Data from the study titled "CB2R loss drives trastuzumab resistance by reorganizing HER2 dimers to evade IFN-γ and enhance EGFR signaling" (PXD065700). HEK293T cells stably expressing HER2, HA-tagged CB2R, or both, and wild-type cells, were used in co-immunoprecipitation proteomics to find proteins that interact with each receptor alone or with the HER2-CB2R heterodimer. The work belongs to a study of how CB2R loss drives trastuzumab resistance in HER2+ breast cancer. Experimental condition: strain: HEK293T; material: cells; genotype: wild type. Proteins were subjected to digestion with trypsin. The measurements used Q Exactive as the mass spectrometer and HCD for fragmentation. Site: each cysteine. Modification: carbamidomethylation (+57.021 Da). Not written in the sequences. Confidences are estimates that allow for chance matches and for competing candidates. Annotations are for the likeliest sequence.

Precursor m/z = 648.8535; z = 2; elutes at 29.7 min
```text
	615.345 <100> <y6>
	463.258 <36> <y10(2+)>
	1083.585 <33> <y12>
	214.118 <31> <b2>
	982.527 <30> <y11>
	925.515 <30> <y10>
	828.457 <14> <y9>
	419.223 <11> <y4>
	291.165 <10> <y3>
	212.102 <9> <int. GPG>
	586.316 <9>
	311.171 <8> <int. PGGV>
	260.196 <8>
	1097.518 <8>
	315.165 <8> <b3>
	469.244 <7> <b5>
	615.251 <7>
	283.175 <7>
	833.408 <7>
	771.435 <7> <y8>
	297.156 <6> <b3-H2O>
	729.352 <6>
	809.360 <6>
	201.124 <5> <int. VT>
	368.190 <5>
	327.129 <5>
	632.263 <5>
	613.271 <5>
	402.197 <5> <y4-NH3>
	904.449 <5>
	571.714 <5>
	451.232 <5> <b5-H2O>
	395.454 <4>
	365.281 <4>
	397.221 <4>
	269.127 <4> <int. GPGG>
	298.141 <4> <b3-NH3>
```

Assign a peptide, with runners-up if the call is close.
#1 NVTGPGGVPVQGSK: high

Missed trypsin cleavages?
Missed sites: 0.

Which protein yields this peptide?
Y-box-binding protein 1 (YBX1, P67809), residues 124 to 137.

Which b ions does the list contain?
b2, b3 and b5.

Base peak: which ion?
m/z 615.345 is labelled y6, which refers to the last 6 residues (PVQGSK), charge 1+.